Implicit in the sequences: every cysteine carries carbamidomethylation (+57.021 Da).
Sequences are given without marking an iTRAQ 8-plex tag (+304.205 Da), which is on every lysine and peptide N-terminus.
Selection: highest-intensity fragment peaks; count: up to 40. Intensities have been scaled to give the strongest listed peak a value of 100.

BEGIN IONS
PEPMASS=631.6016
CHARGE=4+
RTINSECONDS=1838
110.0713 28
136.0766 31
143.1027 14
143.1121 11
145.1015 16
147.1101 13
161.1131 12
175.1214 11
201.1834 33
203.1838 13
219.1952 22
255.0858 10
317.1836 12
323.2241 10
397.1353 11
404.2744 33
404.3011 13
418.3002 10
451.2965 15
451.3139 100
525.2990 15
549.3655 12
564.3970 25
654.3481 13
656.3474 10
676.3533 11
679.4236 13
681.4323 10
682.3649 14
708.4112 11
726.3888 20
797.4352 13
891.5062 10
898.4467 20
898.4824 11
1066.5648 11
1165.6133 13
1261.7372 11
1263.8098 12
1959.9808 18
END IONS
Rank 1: VYDTDPAVLHALSGTDIK (fairly confident)
Modified residues: only the fixed ones
Chemical formula: C99[13C]14H183N27[15N]2O35
Share of listed intensity explained: 41%
Observed mass: 2522.377 Da
Annotation:
| m/z | ion |
|---|---|
| 110.0713 | imm. H |
| 136.0766 | imm. Y |
| 404.2744 | b1 |
| 451.3139 | y1 |
| 564.3970 | y2 |
| 679.4236 | y3 |
| 682.3649 | b3 |
| 898.4467 | b5 |
| 1959.9808 | b16 |

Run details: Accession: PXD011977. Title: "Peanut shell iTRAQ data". The sample analysed here came from Arachis hypogaea. The sample: run type: fraction series; material: shell; extract: high-pH reversed-phase peptide fraction; itraq channels: mixed treatment conditions. Enzyme: trypsin. The instrument in this experiment was TripleTOF 5600.